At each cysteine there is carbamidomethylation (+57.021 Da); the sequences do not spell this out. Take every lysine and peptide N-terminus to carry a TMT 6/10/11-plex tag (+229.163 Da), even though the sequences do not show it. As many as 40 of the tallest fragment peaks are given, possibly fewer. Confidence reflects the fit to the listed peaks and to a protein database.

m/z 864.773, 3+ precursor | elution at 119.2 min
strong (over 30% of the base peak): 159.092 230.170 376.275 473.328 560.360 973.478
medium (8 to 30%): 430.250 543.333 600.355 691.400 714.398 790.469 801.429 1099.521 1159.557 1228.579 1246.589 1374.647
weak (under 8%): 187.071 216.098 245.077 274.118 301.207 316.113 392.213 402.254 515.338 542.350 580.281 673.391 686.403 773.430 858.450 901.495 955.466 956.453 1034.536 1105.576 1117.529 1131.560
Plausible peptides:
#1 AELGNSGDWSQIADEVMSPK (secure, 99%)
Calculated monoisotopic mass: 2591.2943 Da | Explained intensity: 96% | Bonds covered: 18 of 19 | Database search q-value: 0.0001 | Protein match: Villin-1 (Vil1, Q62468) | Organism: Mus musculus | Order not fixed by the main ion series: D14-E15
Explained peaks:
376.275: y1+
473.328: y2+
560.360: y3+
691.400: y4+
790.469: y5+
1034.536: y7+
1105.576: y8+
301.207: b1+
430.250: b2+
543.333: b3+
600.355: b4+
714.398: b5+
801.429: b6+
858.450: b7+
973.478: b8+
1159.557: b9+
1246.589: b10+
1374.647: b11+
542.350: y3-H2O+
673.391: y4-H2O+
901.495: y6-H2O+
955.466: b8-H2O+
956.453: b8-NH3+
1228.579: b10-H2O+
402.254: a2+
515.338: a3+
686.403: a5+
773.430: a6+
1131.560: a9+
187.071: int(AD)
216.098: int(SQ)
245.077: int(DE)
274.118: int(WS)
316.113: int(ADE)
159.092: W immonium
230.170: cleaved tag

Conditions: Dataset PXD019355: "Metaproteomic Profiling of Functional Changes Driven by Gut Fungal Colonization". The sample material stems from Mus musculus. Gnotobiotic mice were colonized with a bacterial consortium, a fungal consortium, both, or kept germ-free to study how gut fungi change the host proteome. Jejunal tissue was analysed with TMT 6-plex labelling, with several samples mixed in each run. Recorded for this sample: material: jejunal tissue. Peptides were produced with trypsin as the protease. Tandem mass spectra were obtained on Orbitrap Fusion Lumos by means of HCD fragmentation.